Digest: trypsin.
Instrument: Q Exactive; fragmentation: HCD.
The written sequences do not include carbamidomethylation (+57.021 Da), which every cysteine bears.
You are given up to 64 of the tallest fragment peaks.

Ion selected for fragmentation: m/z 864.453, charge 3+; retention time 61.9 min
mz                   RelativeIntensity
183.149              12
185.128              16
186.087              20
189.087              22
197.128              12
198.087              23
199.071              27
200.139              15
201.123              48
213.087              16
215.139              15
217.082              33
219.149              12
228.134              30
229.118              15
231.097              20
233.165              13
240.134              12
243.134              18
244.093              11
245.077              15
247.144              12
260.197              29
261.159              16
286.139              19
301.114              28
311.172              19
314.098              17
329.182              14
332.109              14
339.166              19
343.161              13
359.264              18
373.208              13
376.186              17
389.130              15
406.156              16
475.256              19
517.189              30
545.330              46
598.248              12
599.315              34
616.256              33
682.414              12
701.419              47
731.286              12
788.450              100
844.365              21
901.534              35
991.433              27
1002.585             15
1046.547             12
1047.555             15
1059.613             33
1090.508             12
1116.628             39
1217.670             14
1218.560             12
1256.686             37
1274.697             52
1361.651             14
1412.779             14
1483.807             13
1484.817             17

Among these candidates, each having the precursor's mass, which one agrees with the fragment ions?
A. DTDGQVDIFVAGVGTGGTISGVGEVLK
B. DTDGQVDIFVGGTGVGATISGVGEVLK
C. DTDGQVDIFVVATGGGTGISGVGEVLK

Which one? A, DTDGQVDIFVAGVGTGGTISGVGEVLK.

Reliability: probable, 90%
Identified fragments: 260.197 -> y2, 359.264 -> y3, 545.330 -> y5, 701.419 -> y7, 788.450 -> y8, 901.534 -> y9, 1002.585 -> y10, 1059.613 -> y11, 1116.628 -> y12, 1217.670 -> y13, 1274.697 -> y14, 217.082 -> b2, 332.109 -> b3, 389.130 -> b4, 517.189 -> b5, 616.256 -> b6, 731.286 -> b7, 844.365 -> b8, 991.433 -> b9, 1090.508 -> b10, 1218.560 -> b12, 1256.686 -> y14-H2O, 1412.779 -> y16-H2O, 1483.807 -> y17-H2O, 199.071 -> b2-H2O, 314.098 -> b3-H2O, 598.248 -> b6-H2O, 189.087 -> a2, 186.087 -> int. GQ, 197.128 -> int. TI-H2O, 200.139 -> int. QV-CO, 201.123 -> int. IS, 215.139 -> int. TI, 219.149 -> int. FV-CO, 228.134 -> int. QV, 229.118 -> int. DI, 233.165 -> int. IF-CO, 247.144 -> int. FV, 261.159 -> int. IF, 286.139 -> int. VGE, 301.114 -> int. DGQ, 329.182 -> int. GGTI, 343.161 -> int. QVD, 376.186 -> int. DIF, 475.256 -> int. VDIF, 1484.817 -> y17-H2O iso1